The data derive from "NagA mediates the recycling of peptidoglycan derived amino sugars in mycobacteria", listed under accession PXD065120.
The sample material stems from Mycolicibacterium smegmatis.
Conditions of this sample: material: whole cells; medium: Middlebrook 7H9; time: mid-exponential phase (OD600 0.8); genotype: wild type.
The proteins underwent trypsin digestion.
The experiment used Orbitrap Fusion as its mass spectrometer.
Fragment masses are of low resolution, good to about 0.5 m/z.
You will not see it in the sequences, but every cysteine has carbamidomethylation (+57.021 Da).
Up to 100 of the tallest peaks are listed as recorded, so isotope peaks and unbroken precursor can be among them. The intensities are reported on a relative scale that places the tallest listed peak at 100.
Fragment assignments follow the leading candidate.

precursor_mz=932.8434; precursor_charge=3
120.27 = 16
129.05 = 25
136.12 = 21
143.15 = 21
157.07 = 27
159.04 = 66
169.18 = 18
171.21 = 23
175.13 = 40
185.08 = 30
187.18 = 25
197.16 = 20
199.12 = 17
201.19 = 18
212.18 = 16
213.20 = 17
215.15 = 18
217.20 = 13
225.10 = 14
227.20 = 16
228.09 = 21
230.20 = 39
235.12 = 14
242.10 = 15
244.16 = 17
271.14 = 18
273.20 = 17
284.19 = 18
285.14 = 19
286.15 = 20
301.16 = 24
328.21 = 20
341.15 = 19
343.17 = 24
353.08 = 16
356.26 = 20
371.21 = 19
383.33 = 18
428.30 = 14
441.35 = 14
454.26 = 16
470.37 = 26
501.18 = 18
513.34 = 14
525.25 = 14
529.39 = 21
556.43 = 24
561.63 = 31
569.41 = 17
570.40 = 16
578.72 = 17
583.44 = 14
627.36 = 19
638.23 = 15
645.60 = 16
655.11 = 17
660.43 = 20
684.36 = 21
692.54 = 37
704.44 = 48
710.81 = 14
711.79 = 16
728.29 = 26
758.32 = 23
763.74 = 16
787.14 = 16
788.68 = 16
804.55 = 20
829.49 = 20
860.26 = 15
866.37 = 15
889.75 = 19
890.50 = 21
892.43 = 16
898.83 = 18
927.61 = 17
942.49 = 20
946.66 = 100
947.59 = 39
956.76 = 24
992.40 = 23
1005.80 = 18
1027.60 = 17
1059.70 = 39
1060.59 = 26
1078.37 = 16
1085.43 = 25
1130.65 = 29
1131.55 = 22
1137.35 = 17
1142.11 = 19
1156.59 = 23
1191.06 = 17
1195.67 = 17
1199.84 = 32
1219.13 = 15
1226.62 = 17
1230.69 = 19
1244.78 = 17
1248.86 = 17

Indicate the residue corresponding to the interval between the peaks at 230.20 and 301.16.
A residue mass of 71.04, that of alanine (A), matches the observed gap of 70.96.

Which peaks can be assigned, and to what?
y1 = 175.13, b3 = 230.20, a4 = 273.20, b4 = 301.16, b14++ = 692.54, y6 = 704.44, y9 = 946.66, y9 iso1 = 947.59, y19++ = 956.76, y10 = 1059.70, y10 iso1 = 1060.59, y11 = 1130.65, y11 iso1 = 1131.55, y22++ = 1142.11, b11 = 1156.59, y24++ = 1248.86

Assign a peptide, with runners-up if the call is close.
SAAAVDLWADRLGGAVLAIGNAPTALFR
Reliability: almost certain, 99%

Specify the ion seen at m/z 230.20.
The ion b3 gives the peak at m/z 230.20; it corresponds to the first 3 residues (SAA), charge 1+.

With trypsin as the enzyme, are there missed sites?
Yes; the enzyme missed 1, after R11.

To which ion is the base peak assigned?
The signal at m/z 946.66 is annotated y9: the last 9 residues (GNAPTALFR), charge 1+.

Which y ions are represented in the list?
y1, y6, y9, y10, y11, y19, y22 and y24.